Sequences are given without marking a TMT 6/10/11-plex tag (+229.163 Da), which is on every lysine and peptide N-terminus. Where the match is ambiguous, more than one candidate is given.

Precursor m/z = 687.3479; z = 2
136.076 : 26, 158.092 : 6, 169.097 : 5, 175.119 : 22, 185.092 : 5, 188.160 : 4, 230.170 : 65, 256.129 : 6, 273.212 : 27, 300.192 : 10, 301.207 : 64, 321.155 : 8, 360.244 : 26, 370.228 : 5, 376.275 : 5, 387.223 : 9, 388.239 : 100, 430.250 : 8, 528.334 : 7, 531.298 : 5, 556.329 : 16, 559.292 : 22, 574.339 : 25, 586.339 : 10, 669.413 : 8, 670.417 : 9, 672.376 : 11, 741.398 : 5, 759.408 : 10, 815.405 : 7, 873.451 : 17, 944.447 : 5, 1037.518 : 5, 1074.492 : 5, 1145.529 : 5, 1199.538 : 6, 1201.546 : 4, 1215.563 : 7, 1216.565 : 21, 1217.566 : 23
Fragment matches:
  175.119 y1
  815.405 y6
  944.447 y7
  301.207 b1
  430.250 b2
  559.292 b3
  672.376 b4
  759.408 b5
  873.451 b6
  158.092 y1-17
  321.155 y2-17
  741.398 b5-18
  273.212 a1
  531.298 a3
  136.076 imm Y
  230.170 intact tag
Call: AEEISNYYR
Posterior probability: 99%
PTMs: only the fixed ones
Chemical formula: C58[13C]4H93N14[15N]O20
Mass error: -1.0 ppm
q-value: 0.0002
Protein: Protein brunelleschi (brun, Q9VIL0)
Position in protein: 418-426
Stretches of unproven order: none

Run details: The biological source of the sample is Drosophila melanogaster. Proteins were subjected to digestion with trypsin. Tandem mass spectra were obtained on Orbitrap Fusion by means of HCD fragmentation.